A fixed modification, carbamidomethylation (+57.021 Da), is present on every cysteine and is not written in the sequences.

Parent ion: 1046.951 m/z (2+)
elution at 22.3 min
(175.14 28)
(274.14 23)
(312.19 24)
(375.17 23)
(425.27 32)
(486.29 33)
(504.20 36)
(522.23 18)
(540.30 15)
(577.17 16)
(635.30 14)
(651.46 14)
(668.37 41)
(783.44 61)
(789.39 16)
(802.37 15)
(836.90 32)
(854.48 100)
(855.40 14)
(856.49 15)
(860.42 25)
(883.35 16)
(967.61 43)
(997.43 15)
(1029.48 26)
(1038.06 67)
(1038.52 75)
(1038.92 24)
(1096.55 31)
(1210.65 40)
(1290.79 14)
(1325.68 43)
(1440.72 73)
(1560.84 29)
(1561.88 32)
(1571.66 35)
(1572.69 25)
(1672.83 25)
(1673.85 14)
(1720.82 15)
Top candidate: EGSFTMDDNELADQDIHR - very strong
Formula: C85H129N25O35S; Calculated mass: 2091.8804 Da; Intensity explained: 70%; Bonds covered: 15 of 17; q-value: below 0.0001; From protein: Deoxyhypusine synthase (Nmar_0648, A9A3B5); Position in protein: 104-121
Peak annotations: 175.14 -> y1; 274.14 -> b3; 312.19 -> y2; 425.27 -> y3; 504.20 -> b5-H2O; 522.23 -> b5; 540.30 -> y4; 635.30 -> b6-H2O; 651.46 -> y5-NH3; 668.37 -> y5; 783.44 -> y6; 836.90 -> y14++; 854.48 -> y7; 883.35 -> b8; 967.61 -> y8; 997.43 -> b9; 1038.06 -> parent-H2O++; 1096.55 -> y9; 1210.65 -> y10; 1325.68 -> y11; 1440.72 -> y12; 1571.66 -> y13; 1572.69 -> y13 isotope; 1672.83 -> y14; 1673.85 -> y14 isotope

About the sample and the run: The sample was sourced from Nitrosopumilus maritimus SCM1. Conditions of this sample: strain: SCM1; material: whole cells; medium: trace metal clean medium with 1 mM ammonia. Digest: trypsin. The data come from Orbitrap Fusion. Fragment masses are of low resolution, good to about 0.5 m/z.